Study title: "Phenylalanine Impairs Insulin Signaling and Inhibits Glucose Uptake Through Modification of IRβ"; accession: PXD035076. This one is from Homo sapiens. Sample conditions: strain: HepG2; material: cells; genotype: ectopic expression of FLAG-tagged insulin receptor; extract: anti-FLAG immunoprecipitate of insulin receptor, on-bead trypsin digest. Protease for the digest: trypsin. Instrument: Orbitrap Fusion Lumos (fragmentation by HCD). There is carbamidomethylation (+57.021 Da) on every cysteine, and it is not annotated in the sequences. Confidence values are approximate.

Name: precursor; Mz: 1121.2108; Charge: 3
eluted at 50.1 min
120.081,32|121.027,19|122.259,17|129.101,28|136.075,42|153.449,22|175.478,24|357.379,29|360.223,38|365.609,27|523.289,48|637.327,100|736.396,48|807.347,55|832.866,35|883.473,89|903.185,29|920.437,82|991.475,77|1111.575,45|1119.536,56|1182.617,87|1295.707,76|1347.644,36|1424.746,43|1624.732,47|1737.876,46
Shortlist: {"KSEM(+15.99)ESVLAQLDNYGQQELADLFVNYNVK": "very high, 99%"}
PTMs: oxidation on M4
Elemental formula: C147H229N37O51S
Precursor error: -2.3 ppm
Explained intensity: 87%
Bonds covered: 15 of 28
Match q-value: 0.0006
Source protein: Glycine--tRNA ligase (GARS1, P41250)
Residues: 236-264
Taxon: Homo sapiens
Order not fixed by the main ion series: K1-V7, L11-D12, N13-Y14, G15-Q17, D21-L22, N27-K29
What each peak is: [(120.081, "Imm-F"), (129.101, "y1-H2O"), (136.075, "Imm-Y"), (360.223, "y3"), (523.289, "y4"), (637.327, "y5"), (736.396, "y6"), (807.347, "b7"), (832.866, "b15-NH3²⁺"), (883.473, "y7"), (920.437, "b8"), (991.475, "b9"), (1111.575, "y9"), (1119.536, "b10"), (1182.617, "y10"), (1295.707, "y11"), (1347.644, "b12"), (1424.746, "y12"), (1624.732, "b14"), (1737.876, "y15")]